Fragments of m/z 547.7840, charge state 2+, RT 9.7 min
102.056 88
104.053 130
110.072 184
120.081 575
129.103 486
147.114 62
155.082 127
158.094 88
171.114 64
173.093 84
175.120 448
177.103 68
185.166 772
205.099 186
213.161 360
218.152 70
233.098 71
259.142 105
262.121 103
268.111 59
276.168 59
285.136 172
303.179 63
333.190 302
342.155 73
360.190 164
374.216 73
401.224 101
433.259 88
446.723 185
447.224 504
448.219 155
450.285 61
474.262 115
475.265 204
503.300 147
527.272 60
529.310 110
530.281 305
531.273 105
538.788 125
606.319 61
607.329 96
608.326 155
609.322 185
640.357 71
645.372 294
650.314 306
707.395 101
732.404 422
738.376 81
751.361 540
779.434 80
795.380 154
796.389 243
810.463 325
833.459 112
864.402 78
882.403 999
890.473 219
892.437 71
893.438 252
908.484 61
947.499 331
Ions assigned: [(175.120, "y1"), (303.179, "y2"), (374.216, "y3"), (475.265, "y4"), (645.372, "y6"), (732.404, "y7"), (833.459, "y8"), (890.473, "y9"), (947.499, "y10"), (205.099, "b2"), (262.121, "b3"), (158.094, "y1-NH3"), (177.103, "a2"), (538.788, "parent-H2O++"), (120.081, "immonium F")]
Top hit: FGGTSVATAQR
Confidence: very strong, 99%
Mods: none; Formula: C46H75N15O16; Calculated mass: 1093.5516 Da; Error: +1.7 ppm; Bond coverage: 9 of 10; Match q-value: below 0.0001; Protein: Aspartokinase (DEACI_2486, A0A8S0XXK4); Residues: 24-34; Measured neutral mass: 1093.553 Da
Another precursor seems to contribute: FHGLLHSGAR, charge 2, m/z 547.80; its peaks: b2 285.136, b3 342.155, y5 527.272, y6 640.357, y8 810.463

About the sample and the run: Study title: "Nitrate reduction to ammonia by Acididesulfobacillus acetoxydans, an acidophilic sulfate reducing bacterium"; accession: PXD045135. In terms of species, the sample is from Acididesulfobacillus acetoxydans. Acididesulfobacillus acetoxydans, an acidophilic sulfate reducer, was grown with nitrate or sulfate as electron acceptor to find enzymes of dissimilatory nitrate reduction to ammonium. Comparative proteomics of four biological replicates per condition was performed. The protein sample was treated with trypsin for digestion. How were the spectra acquired? On Orbitrap Exploris 480, using HCD.